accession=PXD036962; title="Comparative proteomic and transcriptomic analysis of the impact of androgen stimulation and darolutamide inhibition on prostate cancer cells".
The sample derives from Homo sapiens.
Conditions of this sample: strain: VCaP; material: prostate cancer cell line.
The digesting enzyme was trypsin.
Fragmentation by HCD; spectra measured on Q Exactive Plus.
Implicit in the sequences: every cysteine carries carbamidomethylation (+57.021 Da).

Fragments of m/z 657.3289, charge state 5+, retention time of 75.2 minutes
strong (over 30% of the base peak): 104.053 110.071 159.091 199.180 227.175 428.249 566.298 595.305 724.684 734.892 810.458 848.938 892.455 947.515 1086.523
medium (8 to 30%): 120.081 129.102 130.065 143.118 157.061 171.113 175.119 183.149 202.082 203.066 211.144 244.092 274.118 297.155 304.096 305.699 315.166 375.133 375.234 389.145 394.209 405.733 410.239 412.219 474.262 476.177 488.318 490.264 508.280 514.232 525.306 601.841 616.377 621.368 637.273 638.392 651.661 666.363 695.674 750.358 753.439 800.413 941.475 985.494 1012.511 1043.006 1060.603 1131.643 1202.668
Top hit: LLSNPLMGDAVSDWSPMHEAAIHGHQLSLR - near certain
Modified residues: none
Molecular formula: C143H224N42O43S2
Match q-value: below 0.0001
Order taken from the database: S3-N4, M7-D9, S28-L29
Marked peaks: 175.119 y1, 375.234 y3, 488.318 y4, 616.377 y5, 753.439 y6, 810.458 y7, 405.733 y7++, 947.515 y8, 474.262 y8++, 1060.603 y9, 1131.643 y10, 1202.668 y11, 601.841 y11++, 666.363 y12++, 734.892 y13++, 490.264 y13+++, 800.413 y14++, 848.938 y15++, 566.298 y15+++, 892.455 y16++, 595.305 y16+++, 985.494 y17++, 1043.006 y18++, 695.674 y18+++, 1086.523 y19++, 724.684 y19+++, 227.175 b2, 428.249 b4, 525.306 b5, 638.392 b6, 941.475 b9, 1012.511 b10, 410.239 b4-H2O, 508.280 b5-NH3, 199.180 a2, 143.118 internal AV-CO, 171.113 internal AV, 183.149 internal PL-CO, 202.082 internal SN, 203.066 internal SD, 211.144 internal PL, 244.092 internal GDA, 274.118 internal WS, 297.155 internal LSN-H2O, 304.096 internal MGD, 315.166 internal LSN, 375.133 internal MGDA, 389.145 internal SDW, 412.219 internal LSNP, 476.177 internal SDWS, 514.232 internal PLMGD, 637.273 internal PMHEAA, 104.053 imm. M, 110.071 imm. H, 159.091 imm. W